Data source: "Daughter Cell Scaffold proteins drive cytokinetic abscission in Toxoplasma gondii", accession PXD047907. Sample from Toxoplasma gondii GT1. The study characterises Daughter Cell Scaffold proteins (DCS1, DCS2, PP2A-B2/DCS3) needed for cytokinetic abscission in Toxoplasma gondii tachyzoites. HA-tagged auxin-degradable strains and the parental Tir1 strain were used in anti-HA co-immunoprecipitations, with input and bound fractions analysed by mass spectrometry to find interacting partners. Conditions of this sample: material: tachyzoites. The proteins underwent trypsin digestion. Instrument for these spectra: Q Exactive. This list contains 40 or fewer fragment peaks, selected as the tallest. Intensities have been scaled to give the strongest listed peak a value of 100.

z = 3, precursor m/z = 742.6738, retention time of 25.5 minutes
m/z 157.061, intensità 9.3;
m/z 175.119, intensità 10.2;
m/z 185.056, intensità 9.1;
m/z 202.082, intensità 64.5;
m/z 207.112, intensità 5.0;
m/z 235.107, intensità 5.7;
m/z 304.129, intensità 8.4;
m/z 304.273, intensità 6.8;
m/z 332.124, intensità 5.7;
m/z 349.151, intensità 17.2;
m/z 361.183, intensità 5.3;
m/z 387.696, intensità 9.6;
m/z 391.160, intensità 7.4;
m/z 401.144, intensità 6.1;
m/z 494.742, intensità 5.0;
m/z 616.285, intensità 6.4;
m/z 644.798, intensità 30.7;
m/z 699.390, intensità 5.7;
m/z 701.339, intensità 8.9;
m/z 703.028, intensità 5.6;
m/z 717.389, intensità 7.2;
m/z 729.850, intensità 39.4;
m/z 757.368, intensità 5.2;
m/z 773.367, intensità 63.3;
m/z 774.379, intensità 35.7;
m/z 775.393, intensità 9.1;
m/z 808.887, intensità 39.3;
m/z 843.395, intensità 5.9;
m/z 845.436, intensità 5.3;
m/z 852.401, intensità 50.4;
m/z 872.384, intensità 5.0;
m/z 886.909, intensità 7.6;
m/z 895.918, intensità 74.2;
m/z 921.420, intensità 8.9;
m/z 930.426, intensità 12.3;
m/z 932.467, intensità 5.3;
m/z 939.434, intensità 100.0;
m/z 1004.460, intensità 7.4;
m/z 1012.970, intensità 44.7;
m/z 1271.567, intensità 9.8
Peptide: SNFSSSASGLGGGEVDQERGER (confidence 0.99)
Formula: C88H140N30O38; Precursor mass error: +2.3 ppm; Share of listed intensity explained: 88%; Bonds covered: 14 of 21; Protein match: FHA domain-containing protein (TGGT1_267600, S7VQ61); Location: 491-512; Organism: Toxoplasma gondii; Observed mass: 2225.000 Da
Assignments:
m/z 157.061, intensità 9.3 (unassigned);
m/z 175.119, intensità 10.2 (y1);
m/z 185.056, intensità 9.1 (b2-NH3);
m/z 202.082, intensità 64.5 (b2);
m/z 207.112, intensità 5.0 (int FS-CO);
m/z 235.107, intensità 5.7 (int FS);
m/z 304.129, intensità 8.4 (unassigned);
m/z 304.273, intensità 6.8 (unassigned);
m/z 332.124, intensità 5.7 (b3-NH3);
m/z 349.151, intensità 17.2 (b3);
m/z 361.183, intensità 5.3 (y3);
m/z 387.696, intensità 9.6 (y6^2);
m/z 391.160, intensità 7.4 (unassigned);
m/z 401.144, intensità 6.1 (unassigned);
m/z 494.742, intensità 5.0 (y8^2);
m/z 616.285, intensità 6.4 (y11^2);
m/z 644.798, intensità 30.7 (y12^2);
m/z 699.390, intensità 5.7 (unassigned);
m/z 701.339, intensità 8.9 (y13^2);
m/z 703.028, intensità 5.6 (unassigned);
m/z 717.389, intensità 7.2 (unassigned);
m/z 729.850, intensità 39.4 (y14^2);
m/z 757.368, intensità 5.2 (unassigned);
m/z 773.367, intensità 63.3 (y15^2);
m/z 774.379, intensità 35.7 (y6);
m/z 775.393, intensità 9.1 (unassigned);
m/z 808.887, intensità 39.3 (y16^2);
m/z 843.395, intensità 5.9 (y17-H2O^2);
m/z 845.436, intensità 5.3 (unassigned);
m/z 852.401, intensità 50.4 (y17^2);
m/z 872.384, intensità 5.0 (y7-NH3);
m/z 886.909, intensità 7.6 (y18-H2O^2);
m/z 895.918, intensità 74.2 (y18^2);
m/z 921.420, intensità 8.9 (unassigned);
m/z 930.426, intensità 12.3 (y19-H2O^2);
m/z 932.467, intensità 5.3 (unassigned);
m/z 939.434, intensità 100.0 (y19^2);
m/z 1004.460, intensità 7.4 (y20-NH3^2);
m/z 1012.970, intensità 44.7 (y20^2);
m/z 1271.567, intensità 9.8 (y12-NH3)